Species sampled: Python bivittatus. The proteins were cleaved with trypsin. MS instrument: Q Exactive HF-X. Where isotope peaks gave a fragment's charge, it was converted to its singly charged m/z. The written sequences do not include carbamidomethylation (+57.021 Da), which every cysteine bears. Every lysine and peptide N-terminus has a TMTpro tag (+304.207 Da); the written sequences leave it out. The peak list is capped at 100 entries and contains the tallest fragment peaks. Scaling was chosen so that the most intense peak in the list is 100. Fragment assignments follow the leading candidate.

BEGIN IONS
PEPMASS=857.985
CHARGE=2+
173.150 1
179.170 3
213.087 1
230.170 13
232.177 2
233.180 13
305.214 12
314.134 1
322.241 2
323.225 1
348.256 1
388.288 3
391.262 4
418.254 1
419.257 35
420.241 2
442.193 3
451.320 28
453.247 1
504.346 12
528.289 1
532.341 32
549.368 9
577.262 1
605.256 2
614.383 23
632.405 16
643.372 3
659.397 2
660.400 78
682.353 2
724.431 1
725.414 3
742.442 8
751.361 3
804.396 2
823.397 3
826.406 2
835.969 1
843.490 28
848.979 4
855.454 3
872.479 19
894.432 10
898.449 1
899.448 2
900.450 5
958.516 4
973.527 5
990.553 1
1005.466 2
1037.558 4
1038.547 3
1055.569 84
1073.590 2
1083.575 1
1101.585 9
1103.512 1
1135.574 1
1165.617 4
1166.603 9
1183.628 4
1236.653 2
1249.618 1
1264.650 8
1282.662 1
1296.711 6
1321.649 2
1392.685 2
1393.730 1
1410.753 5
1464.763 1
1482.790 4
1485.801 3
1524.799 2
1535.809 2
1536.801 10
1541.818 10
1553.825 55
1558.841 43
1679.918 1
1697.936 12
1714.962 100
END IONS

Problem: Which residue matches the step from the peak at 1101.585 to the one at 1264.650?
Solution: A residue mass of 163.063, that of tyrosine (Y), matches the observed gap of 163.065.

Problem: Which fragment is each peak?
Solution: 451.320 y1; 614.383 y2; 742.442 y3; 843.490 y4; 958.516 y5; 1055.569 y6; 528.289 y6++; 1183.628 y7; 1296.711 y8; 419.257 b1; 532.341 b2; 660.400 b3; 872.479 b5; 973.527 b6; 1101.585 b7; 1264.650 b8; 724.431 y3-H2O; 725.414 y3-NH3; 1037.558 y6-H2O; 1038.547 y6-NH3; 1165.617 y7-H2O; 1166.603 y7-NH3; 643.372 b3-NH3; 855.454 b5-NH3; 1083.575 b7-H2O; 391.262 a1; 504.346 a2; 632.405 a3; 1073.590 a7; 1236.653 a8; 848.979 precursor-H2O++; 1714.962 precursor; 213.087 internal PD; 314.134 internal PDT; 442.193 internal QPDT; 605.256 internal PDTQY; 305.214 cleaved tag

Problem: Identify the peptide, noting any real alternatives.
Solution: NLQPDTQYK
Estimated confidence: very strong, 99%
Other contenders: n/a